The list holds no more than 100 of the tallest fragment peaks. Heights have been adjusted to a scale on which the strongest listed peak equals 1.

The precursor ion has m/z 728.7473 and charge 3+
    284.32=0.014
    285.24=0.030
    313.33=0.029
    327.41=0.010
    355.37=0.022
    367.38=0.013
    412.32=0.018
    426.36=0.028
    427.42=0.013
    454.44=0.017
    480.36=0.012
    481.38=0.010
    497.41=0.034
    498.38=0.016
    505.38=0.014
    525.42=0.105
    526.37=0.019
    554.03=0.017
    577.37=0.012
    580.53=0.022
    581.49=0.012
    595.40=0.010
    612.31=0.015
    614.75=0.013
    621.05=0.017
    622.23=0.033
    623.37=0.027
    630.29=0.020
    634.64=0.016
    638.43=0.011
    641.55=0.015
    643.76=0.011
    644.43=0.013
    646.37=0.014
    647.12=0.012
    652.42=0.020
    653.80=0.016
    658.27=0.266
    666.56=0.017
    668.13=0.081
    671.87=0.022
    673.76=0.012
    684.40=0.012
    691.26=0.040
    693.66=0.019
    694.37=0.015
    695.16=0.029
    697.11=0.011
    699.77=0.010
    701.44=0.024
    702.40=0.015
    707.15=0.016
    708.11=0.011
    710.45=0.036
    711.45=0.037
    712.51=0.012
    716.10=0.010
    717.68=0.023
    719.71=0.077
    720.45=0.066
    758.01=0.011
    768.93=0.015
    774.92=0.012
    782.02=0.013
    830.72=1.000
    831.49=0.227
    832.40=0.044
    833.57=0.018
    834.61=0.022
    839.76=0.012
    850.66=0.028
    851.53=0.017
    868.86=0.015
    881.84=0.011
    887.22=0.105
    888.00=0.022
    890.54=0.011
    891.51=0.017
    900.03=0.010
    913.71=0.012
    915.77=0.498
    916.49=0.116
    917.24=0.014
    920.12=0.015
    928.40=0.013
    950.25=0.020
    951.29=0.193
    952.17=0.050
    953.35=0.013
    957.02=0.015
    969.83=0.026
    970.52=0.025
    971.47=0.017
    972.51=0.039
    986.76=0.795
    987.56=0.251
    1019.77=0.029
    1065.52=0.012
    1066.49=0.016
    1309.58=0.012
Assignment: LVAAGLPNNPPRWPEVGAVVK
Confidence in the match: firm
Alternatives: none
Calculated mass: 2183.2215 Da
Mass error: -0.7 ppm
Bond coverage: 10 of 20
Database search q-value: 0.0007
Measured neutral mass: 2183.220 Da
Residues the ladder does not order: P10-P14, E15-V20
Ion assignments: 701.44 y7; 668.13 y12++; 830.72 y15++; 887.22 y16++; 915.77 y17++; 951.29 y18++; 986.76 y19++; 658.27 y19+++; 691.26 y20+++; 355.37 b4; 525.42 b6; 622.23 b7; 850.66 b9; 1019.77 b20++; 497.41 a6; 526.37 b6 13C; 851.53 b9 13C

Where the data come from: The study covers Bathymodiolus thermophilus and Bathymodiolus azoricus. Sample conditions: material: gill tissue. Proteins were digested with trypsin. Fragments were measured at unit resolution, so match them within 0.5 m/z.